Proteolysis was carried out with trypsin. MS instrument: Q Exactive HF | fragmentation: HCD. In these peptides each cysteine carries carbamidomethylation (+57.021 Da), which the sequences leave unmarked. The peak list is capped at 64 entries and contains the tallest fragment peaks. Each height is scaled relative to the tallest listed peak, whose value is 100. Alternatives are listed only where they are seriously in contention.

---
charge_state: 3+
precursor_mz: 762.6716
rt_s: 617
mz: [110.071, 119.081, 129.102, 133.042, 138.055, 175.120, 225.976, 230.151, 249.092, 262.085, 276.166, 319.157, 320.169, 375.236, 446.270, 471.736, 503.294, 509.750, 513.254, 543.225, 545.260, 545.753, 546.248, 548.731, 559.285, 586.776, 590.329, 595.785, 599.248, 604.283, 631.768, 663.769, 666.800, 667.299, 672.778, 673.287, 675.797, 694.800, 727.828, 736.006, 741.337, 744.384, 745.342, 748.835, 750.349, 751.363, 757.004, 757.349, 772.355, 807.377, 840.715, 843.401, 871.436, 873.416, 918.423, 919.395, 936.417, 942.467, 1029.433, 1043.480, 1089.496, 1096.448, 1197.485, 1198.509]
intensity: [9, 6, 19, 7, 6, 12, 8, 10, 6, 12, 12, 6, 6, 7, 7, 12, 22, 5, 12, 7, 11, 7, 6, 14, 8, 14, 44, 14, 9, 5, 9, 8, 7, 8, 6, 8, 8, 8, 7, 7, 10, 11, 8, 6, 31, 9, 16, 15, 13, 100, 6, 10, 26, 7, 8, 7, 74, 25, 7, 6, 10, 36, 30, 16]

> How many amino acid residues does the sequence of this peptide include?
The peptide has 20 residues.

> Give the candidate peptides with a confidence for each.
TKHEFEVAM[Oxidation]TCEGCSGAVTR 98%

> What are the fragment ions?
110.07 imm H; 133.04 imm C(cam); 175.12 y1; 230.15 b2; 249.09 int. M[Oxidation]T; 262.09 int. TC; 276.17 y2; 375.24 y3; 446.27 y4; 471.74 b8++; 503.29 y5; 545.26 b9++; 548.73 y10++; 586.78 b10-H2O++; 590.33 y6; 595.79 b10++; 599.25 y11++; 663.77 y12-H2O++; 666.80 b11-H2O++; 667.30 b11-H2O++ isotope; 672.78 y12++; 675.80 b11++; 741.34 precursor-CH4SO+++; 750.35 y7; 757.00 precursor-NH3+++; 772.36 b6; 807.38 y8; 871.44 b7; 918.42 y9-H2O; 919.40 y9-NH3; 936.42 y9; 942.47 b8; 1089.50 b9; 1096.45 y10; 1197.49 y11

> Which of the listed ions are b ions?
b2, b6, b7, b8, b9, b10 and b11.